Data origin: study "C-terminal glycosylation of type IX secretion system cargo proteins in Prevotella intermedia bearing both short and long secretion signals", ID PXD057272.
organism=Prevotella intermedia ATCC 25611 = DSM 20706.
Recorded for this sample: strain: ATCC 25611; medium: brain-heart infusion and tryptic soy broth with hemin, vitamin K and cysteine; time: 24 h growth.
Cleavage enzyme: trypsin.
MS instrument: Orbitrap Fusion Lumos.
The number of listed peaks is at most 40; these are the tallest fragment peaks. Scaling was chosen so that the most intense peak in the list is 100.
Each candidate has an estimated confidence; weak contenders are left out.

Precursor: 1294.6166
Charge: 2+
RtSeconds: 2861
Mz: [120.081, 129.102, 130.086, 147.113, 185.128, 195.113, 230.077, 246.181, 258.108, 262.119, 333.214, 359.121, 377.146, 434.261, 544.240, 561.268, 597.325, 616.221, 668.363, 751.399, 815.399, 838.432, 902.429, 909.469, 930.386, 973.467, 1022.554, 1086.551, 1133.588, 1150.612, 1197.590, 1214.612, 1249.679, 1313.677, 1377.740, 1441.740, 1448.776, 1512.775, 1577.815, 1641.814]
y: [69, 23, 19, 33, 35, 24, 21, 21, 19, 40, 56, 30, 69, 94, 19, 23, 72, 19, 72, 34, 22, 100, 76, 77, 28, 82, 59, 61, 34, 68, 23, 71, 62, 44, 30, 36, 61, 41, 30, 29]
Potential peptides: {"LAFNDENE[Methyl]EAQVQLASM[Oxidation]AYTSVK": "uncertain", "LAFNDE[Methyl]NEEAQVQLASM[Oxidation]AYTSVK": "uncertain"}
The site of the modification is ambiguous.
Neutral mass: 2587.219 Da
Explained peaks (top candidate):
147.11 → y1
246.18 → y2
333.21 → y3
434.26 → y4
597.33 → y5
668.36 → y6
815.40 → y7
902.43 → y8
973.47 → y9
1086.55 → y10
1214.61 → y11
1313.68 → y12
1441.74 → y13
1512.78 → y14
1641.81 → y15
185.13 → b2
561.27 → b5
129.10 → y1-H2O
130.09 → y1-NH3
751.40 → y7-CH4SO
838.43 → y8-CH4SO
909.47 → y9-CH4SO
1022.55 → y10-CH4SO
1150.61 → y11-CH4SO
1197.59 → y11-NH3
1249.68 → y12-CH4SO
1377.74 → y13-CH4SO
1448.78 → y14-CH4SO
1577.82 → y15-CH4SO
544.24 → b5-NH3
930.39 → b8-NH3
230.08 → int. ND
258.11 → int. NE[Methyl]
262.12 → int. FN
359.12 → int. NDE
377.15 → int. FND
120.08 → immonium F